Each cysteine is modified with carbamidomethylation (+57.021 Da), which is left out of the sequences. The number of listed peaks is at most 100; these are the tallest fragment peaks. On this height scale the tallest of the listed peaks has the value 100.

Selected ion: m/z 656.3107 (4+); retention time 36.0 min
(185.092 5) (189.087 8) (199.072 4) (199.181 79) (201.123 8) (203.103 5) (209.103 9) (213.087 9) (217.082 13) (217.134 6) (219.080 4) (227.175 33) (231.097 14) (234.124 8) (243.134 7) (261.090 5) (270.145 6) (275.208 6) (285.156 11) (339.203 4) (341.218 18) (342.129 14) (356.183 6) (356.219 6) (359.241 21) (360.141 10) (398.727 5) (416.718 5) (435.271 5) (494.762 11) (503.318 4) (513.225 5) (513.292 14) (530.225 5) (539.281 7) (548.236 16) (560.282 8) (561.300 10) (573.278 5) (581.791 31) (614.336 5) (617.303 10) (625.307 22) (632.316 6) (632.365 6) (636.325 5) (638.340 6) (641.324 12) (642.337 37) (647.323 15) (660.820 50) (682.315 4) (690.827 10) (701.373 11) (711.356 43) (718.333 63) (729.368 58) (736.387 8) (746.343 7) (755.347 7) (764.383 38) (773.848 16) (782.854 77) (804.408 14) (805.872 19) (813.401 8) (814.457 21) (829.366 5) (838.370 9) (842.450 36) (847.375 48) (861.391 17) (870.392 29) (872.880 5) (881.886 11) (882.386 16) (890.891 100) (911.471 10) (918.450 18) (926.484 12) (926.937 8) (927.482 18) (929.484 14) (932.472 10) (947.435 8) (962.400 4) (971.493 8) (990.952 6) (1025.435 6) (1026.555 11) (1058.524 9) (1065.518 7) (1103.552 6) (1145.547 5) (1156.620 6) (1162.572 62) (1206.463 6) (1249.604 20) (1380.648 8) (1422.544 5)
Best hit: RLGWESLSEEDSNMGVRDSDIAR
ID confidence: 99%
Chemical formula: C107H172N34O41S
Monoisotopic mass: 2621.2140 Da
Share of listed intensity explained: 50%
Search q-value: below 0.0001
Source protein: Cytochrome oxidase c assembly-domain-containing protein (CTHT_0044980, G0S990)
Taxon: Chaetomium thermophilum
Order not fixed by the main ion series: R1-W4, G15-V16, R17-D18, S19-D20, I21-R23
Fragment annotation: internal ES-CO = 189.087, internal ES-H2O = 199.072, internal SL = 201.123, internal ES = 217.082, b6-H2O^2+ = 356.183, y3 = 359.241, y7^2+ = 416.718, y9^2+ = 494.762, b4 = 513.292, y10^2+ = 560.282, y5 = 561.300, y11^2+ = 617.303, b5-NH3 = 625.307, b5 = 642.337, y12^2+ = 660.820, a6 = 701.373, b6-H2O = 711.356, y13^2+ = 718.333, b6 = 729.368, y14-H2O^2+ = 773.848, y14^2+ = 782.854, a7 = 814.457, y15-H2O^2+ = 838.370, b7 = 842.450, y15^2+ = 847.375, y16-H2O^2+ = 881.886, y16-NH3^2+ = 882.386, y16^2+ = 890.891, b8-H2O = 911.471, b8 = 929.484, y17^2+ = 947.435, y9-NH3 = 971.493, y18^2+ = 990.952, b9 = 1058.524
Further peaks fit a co-eluting peptide: LLETEMSPFNGDEEVKK, charge 3, m/z 655.99; its peaks: b2 = 227.175, y2 = 275.208, b3 = 356.219, y4 = 503.318, y5 = 632.365, y7 = 804.408, y8 = 918.450, y9 = 1065.518, y10 = 1162.572, y11 = 1249.604, y12 = 1380.648

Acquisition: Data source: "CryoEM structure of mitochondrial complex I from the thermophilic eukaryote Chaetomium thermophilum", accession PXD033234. The sample is from Thermochaetoides thermophila. Conditions of this sample: material: purified mitochondrial complex I. Proteins were subjected to digestion with trypsin. Spectra were recorded on Orbitrap Fusion Lumos using HCD fragmentation.